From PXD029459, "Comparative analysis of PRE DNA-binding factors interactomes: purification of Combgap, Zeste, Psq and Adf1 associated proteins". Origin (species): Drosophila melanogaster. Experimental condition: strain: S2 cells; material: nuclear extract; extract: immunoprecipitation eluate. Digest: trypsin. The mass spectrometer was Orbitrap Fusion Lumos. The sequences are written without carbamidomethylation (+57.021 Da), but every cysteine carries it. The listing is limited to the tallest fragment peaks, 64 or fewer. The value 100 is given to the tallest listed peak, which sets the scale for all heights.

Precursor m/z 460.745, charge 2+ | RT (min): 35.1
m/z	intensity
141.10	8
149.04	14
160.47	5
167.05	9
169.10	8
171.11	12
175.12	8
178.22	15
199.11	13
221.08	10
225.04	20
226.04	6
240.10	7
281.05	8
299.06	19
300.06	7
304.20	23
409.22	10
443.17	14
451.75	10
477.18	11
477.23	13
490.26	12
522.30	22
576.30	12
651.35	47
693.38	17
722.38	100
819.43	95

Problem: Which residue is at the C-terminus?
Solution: R = arginine.

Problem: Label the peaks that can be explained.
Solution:
| m/z | ion |
|---|---|
| 175.12 | y1 |
| 409.22 | y3 |
| 522.30 | y4 |
| 651.35 | y5 |
| 722.38 | y6 |
| 819.43 | y7 |
| 199.11 | b2 |
| 171.11 | a2 |
| 141.10 | int(PA-28) |
| 169.10 | int(PA) |

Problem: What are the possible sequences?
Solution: TPAELFSR (near certain, 99%)

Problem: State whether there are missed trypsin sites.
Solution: None.

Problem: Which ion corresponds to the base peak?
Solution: Peak m/z 722.38 -> y6: the last 6 residues (AELFSR), charge 1+.